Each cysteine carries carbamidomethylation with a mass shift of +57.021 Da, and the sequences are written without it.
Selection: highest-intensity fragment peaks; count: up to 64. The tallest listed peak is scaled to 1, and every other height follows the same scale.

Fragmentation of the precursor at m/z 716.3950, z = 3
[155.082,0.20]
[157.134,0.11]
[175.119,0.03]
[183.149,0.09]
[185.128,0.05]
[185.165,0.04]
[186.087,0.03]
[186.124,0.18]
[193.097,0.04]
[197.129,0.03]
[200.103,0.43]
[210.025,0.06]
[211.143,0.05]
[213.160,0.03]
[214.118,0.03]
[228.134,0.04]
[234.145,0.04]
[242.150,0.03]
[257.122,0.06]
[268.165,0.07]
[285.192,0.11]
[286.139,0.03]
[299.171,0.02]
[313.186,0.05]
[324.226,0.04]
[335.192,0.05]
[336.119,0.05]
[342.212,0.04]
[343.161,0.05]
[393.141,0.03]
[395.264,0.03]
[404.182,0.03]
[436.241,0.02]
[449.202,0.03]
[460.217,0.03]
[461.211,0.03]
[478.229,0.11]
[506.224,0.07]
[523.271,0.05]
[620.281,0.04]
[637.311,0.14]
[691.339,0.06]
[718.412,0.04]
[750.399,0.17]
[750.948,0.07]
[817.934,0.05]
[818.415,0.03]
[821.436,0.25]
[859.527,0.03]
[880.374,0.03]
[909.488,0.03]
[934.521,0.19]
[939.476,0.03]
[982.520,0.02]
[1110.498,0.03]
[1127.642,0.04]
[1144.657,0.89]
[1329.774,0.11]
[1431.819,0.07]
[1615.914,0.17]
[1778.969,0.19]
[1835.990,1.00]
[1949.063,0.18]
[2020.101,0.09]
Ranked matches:
1. GAALGYDGLGKPILALNSTTSK [99%]
Mass error: -0.1 ppm
Peak labels:
ion	m/z
y2	234.145
y3	335.192
y4	436.241
y5	523.271
y6	637.311
y7	750.399
y8	821.436
y9	934.521
y11	1144.657
y13	1329.774
b3	200.103
b4	313.186
b9	818.415
y6-NH3	620.281
y11-NH3	1127.642
y18-NH3++	909.488
a4	285.192
GLG internal	228.134
ALG internal	242.150
DGL internal	286.139
ALN internal	299.171
PIL internal	324.226
GYD internal	336.119
DGLG internal	343.161
GYDG internal	393.141
PILA internal	395.264
LGYD internal	449.202

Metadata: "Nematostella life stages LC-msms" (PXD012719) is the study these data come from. Species sampled: Nematostella vectensis. Proteins were proteolysed with trypsin. These spectra were measured on Q Exactive. Charge deconvolution was applied to those fragments whose charge was readable.